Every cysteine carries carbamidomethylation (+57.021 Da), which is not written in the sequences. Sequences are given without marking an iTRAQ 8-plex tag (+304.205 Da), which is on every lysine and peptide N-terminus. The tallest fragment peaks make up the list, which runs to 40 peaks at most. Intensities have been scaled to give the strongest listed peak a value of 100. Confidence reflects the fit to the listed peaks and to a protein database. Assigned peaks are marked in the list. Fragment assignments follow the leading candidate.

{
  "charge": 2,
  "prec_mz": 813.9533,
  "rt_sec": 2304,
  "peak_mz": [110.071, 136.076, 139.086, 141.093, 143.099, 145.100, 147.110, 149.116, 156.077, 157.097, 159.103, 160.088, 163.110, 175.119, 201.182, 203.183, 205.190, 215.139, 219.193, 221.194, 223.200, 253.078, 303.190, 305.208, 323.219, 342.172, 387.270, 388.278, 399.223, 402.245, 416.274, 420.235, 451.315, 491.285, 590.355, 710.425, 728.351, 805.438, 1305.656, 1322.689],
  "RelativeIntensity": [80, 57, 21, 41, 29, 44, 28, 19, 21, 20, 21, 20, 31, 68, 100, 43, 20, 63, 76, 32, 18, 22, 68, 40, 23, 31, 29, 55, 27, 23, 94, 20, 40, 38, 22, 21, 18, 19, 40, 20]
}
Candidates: not identified
Measured neutral mass: 1625.892 Da

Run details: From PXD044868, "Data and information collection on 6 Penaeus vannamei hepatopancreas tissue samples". Sample source (organism): Penaeus vannamei. Sample conditions: material: hepatopancreas; treatment: white spot syndrome virus infection; time: 12 h post infection. Proteins were cut into peptides with trypsin. Spectra from Q Exactive HF.